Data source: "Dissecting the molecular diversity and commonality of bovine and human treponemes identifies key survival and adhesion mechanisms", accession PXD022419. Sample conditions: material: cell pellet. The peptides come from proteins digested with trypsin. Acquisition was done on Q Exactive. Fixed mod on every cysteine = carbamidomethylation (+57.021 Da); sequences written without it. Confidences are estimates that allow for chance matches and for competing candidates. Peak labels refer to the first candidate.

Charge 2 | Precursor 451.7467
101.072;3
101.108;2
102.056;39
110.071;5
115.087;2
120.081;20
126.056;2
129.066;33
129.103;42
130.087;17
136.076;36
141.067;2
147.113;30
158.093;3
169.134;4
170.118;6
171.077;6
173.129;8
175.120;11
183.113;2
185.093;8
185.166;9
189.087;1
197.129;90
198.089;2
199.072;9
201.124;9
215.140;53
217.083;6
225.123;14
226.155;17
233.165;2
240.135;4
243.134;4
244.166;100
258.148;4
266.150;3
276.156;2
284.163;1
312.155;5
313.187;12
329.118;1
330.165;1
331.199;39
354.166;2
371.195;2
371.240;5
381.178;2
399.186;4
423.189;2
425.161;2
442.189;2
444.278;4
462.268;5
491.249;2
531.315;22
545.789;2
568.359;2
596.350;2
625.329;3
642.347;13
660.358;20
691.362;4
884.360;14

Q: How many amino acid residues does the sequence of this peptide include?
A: Its length is 8 residues.

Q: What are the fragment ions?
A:
ion	m/z
y1 +K	147.11
y2 +P	244.17
y3 +S	331.20
y4 +L	444.28
y5 +S	531.32
y6 +E	660.36
b2 +EI	243.13
y1-H2O	129.10
y1-NH3	130.09
y2-H2O	226.16
y3-H2O	313.19
y6-H2O	642.35
b2-H2O	225.12
b3-H2O	354.17
a1	102.06
a2	215.14
SL-CO internal	173.13
SL-H2O internal	183.11
SP internal	185.09
ES-CO internal	189.09
ES-H2O internal	199.07
SL internal	201.12
ES internal	217.08
IES-H2O internal	312.16
IES internal	330.17
immonium K	101.11

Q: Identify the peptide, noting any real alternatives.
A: {"EIESLSPK": "99%"}

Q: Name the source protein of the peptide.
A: Hydrolase, NUDIX family (FUT82_12625, A0A0B7GRM3, Treponema phagedenis), residues 27 to 34.

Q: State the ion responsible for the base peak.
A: The identity of the m/z 244.166 peak is y2: the last 2 residues (PK), charge 1+.